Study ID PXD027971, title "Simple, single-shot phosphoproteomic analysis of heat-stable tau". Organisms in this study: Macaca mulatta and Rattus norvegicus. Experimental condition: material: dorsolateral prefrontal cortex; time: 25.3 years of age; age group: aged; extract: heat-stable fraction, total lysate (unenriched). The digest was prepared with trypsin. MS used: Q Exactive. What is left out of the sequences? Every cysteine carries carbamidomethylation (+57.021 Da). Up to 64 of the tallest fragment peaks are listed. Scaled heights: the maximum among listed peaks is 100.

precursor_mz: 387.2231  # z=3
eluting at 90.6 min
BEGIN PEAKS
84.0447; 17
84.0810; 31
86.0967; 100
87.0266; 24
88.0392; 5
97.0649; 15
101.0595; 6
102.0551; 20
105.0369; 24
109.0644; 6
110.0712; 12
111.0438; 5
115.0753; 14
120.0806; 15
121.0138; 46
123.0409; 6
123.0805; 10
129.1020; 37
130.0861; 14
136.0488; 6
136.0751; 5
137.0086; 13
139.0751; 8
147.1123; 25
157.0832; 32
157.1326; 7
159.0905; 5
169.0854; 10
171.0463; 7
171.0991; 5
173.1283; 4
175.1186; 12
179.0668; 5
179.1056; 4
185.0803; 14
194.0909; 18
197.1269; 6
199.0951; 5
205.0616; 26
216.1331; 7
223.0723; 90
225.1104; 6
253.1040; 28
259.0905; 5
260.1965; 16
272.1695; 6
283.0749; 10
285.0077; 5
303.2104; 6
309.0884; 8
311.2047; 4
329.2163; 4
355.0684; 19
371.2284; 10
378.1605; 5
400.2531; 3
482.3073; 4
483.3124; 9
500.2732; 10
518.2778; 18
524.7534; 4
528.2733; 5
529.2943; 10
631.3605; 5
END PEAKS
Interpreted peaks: 147.1123: y1 | 260.1965: y2 | 518.2778: y4 | 631.3605: y5 | 216.1331: b2 | 329.2163: b3 | 400.2531: b4 | 529.2943: b5 | 129.1020: y1-H2O | 130.0861: y1-NH3 | 371.2284: y3-H2O | 500.2732: y4-H2O | 311.2047: b3-H2O | 84.0447: immonium E-H2O | 84.0810: immonium K-NH3 | 86.0967: immonium L/I | 102.0551: immonium E
Rank 1: SKLAEIEEIK, confident, 99%
PTMs: none | Formula: C51H90N12O18 | Mass error: -1.8 ppm | Neutral mass: 1158.647 Da